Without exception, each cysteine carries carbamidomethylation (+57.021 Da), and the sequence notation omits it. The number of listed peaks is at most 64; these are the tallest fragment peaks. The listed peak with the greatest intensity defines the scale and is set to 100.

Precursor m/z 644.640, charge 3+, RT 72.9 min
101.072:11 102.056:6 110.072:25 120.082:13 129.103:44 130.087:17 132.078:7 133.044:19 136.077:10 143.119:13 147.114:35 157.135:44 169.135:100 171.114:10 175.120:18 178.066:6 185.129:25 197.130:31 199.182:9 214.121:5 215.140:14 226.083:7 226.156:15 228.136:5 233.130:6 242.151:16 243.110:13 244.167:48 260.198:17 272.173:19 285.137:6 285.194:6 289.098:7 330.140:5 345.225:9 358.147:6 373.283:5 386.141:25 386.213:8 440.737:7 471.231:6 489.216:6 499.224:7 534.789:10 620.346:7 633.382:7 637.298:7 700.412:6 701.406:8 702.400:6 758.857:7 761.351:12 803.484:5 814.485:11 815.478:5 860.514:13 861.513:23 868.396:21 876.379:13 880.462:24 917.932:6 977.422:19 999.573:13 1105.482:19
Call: PVSN[+0.9840]QVECHPYFTQPK - low; else PVSNQ[+0.9840]VECHPYFTQPK - low
Protein's organism: Homo sapiens
Interpreted peaks, assuming the first: 101.072 [imm(Q)], 102.056 [imm(E)], 110.072 [imm(H)], 120.082 [imm(F)], 129.103 [y1-H2O], 130.087 [y1-NH3], 133.044 [imm(C(cam))], 136.077 [imm(Y)], 147.114 [y1], 169.135 [a2], 197.130 [b2], 226.156 [y2-H2O], 228.136 [y4-H2O++], 244.167 [y2], 440.737 [y7++], 620.346 [y5], 637.298 [int. PYFTQ], 758.857 [y12-NH3++], 868.396 [y14++], 880.462 [y7], 917.932 [y15++]

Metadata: The sample was obtained from Homo sapiens. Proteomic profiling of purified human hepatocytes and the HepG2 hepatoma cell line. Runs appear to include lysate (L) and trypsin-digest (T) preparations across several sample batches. Experimental condition: method: Q Exactive, LC-MS/MS. The peptides come from proteins digested with trypsin. The data were collected using HCD fragmentation.